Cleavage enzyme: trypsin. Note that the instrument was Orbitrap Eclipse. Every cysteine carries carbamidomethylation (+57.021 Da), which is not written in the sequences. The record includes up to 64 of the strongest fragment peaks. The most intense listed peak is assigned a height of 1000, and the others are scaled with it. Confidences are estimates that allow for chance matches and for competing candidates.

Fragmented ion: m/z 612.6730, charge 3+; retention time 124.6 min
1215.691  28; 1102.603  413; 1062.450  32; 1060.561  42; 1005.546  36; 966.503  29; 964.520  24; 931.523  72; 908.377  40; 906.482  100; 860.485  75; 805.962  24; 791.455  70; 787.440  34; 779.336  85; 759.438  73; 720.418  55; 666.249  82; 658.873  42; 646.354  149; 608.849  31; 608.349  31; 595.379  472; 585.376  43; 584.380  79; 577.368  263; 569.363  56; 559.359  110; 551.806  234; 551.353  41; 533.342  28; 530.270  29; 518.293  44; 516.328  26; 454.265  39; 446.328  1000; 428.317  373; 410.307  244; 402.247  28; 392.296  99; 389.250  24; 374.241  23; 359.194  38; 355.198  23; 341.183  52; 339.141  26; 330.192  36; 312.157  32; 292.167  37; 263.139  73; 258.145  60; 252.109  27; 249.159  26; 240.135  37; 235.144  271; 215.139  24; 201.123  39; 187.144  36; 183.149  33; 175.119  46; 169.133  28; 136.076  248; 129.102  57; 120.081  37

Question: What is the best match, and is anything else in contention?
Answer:
#1 YVTGVTLPVDAGFVNKR, probability 0.99

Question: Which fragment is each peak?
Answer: F immonium = 120.081; Y immonium = 136.076; y1 = 175.119; a2 = 235.144; VTG-H2O internal = 240.135; VTG internal = 258.145; b2 = 263.139; PVD internal = 312.157; TGVT internal = 359.194; y4 = 516.328; y10(2+) = 551.806; y11(2+) = 608.349; y11(2+) M+1 = 608.849; y12(2+) = 658.873; y6 = 720.418; y15(2+) = 787.440; y7 = 791.455; y8 = 906.482; y9 = 1005.546; y10 = 1102.603; y11 = 1215.691
Further peaks fit a co-eluting peptide: NHSPDDIEATIQEITR, 3+, precursor 613.63. Ions: b2 = 252.109; b3 = 339.141; y3 = 389.250; y4 = 518.293; y5 = 646.354; b6 = 666.249; y6 = 759.438; b7 = 779.336; y7 = 860.485; b8 = 908.377; y8 = 931.523; y9 = 1060.561